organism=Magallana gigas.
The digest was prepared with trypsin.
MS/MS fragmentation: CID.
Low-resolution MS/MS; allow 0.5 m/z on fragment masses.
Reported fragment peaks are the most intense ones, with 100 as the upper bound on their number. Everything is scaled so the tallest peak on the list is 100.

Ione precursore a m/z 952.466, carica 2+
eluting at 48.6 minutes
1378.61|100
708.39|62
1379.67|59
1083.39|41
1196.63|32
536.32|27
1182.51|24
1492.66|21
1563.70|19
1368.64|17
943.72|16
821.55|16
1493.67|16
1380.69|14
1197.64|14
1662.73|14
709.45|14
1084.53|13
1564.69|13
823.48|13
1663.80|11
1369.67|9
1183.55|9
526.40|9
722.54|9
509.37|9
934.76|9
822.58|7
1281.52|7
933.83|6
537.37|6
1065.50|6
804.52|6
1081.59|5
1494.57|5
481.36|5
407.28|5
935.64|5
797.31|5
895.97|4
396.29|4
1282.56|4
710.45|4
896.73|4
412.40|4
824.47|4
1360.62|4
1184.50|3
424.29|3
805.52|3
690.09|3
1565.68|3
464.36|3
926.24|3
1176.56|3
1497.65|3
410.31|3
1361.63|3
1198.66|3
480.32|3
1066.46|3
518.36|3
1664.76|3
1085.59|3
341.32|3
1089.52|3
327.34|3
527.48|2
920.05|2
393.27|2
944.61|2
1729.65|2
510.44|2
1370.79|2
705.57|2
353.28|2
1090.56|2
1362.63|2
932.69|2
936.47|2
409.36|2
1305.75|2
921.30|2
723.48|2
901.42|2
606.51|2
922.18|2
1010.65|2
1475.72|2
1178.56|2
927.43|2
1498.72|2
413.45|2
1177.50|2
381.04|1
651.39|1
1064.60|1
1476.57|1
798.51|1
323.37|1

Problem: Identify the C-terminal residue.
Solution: Arginine, symbol R.

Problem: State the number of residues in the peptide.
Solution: Residue count: 17.

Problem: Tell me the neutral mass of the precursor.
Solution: 1902.917 Da. Working: subtract the proton mass 1.00728 from the m/z, then multiply by 2.

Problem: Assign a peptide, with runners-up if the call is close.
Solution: {"IKVANPVVEMDGDEMTR": 0.99}

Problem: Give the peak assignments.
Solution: b3 = 341.32, y3 = 407.28, b4 = 412.40, b5-NH3 = 509.37, b5-NH3 isotope = 510.44, b5 = 526.40, b5 isotope = 527.48, y4 = 536.32, y4 isotope = 537.37, b7-NH3 = 705.57, y6 = 708.39, y6 isotope = 709.45, b7 = 722.54, b7 isotope = 723.48, b8-NH3 = 804.52, b8-NH3 isotope = 805.52, b8 = 821.55, b8 isotope = 822.58, y7 = 823.48, y7 isotope = 824.47, y16 2+ = 895.97, precursor-H2O 2+ = 943.72, b10-NH3 = 1064.60, y9-H2O = 1065.50, b10 = 1081.59, y9 = 1083.39, y9 isotope = 1084.53, y10 = 1182.51, y10 isotope = 1183.55, b11 = 1196.63, b11 isotope = 1197.64, y11 = 1281.52, y11 isotope = 1282.56, y12-H2O = 1360.62, b13 = 1368.64, b13 isotope = 1369.67, y12 = 1378.61, y12 isotope = 1379.67, y13 = 1492.66, y13 isotope = 1493.67, b14 = 1497.65, b14 isotope = 1498.72, y14 = 1563.70, y14 isotope = 1564.69, y15 = 1662.73, y15 isotope = 1663.80

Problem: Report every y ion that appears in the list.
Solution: y3, y4, y6, y7, y9, y10, y11, y12, y13, y14, y15 and y16.